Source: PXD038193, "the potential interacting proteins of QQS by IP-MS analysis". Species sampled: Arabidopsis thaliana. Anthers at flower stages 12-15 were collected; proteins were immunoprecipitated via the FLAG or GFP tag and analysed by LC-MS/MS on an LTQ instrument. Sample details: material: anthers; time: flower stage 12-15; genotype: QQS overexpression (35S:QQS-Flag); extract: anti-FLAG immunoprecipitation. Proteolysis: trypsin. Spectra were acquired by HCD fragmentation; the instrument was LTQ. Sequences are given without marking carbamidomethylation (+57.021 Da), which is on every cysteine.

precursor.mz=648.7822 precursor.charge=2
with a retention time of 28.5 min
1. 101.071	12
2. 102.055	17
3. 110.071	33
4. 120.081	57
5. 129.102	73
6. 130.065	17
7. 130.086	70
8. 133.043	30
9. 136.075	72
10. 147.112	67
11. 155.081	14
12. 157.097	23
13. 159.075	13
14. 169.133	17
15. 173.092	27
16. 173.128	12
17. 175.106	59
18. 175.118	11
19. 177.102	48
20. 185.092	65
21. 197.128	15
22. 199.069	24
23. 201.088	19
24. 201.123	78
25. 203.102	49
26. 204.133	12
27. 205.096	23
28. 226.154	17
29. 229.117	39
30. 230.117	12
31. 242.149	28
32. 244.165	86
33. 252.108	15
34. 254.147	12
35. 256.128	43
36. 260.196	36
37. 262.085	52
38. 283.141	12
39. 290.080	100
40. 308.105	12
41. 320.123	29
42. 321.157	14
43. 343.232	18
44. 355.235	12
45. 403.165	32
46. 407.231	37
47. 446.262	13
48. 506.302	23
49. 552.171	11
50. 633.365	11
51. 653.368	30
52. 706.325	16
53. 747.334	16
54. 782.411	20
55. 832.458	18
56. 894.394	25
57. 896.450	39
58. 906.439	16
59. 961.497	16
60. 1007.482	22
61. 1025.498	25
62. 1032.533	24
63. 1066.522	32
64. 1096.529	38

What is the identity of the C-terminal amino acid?
Lysine, K.

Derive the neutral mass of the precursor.
Applying (m/z − 1.00728) × 2 yields 1295.550 Da.

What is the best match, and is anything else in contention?
CEIFCDEVPK
How sure: 99%

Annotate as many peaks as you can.
y1 = 147.112, y2 = 244.165, y3 = 343.232, y6 = 747.334, y7 = 894.394, y8 = 1007.482, b2 = 290.080, b3 = 403.165, y1-H2O = 129.102, y1-NH3 = 130.086, y2-H2O = 226.154, a1 = 133.043, a2 = 262.085, internal FCDE = 552.171, imm E = 102.055, imm F = 120.081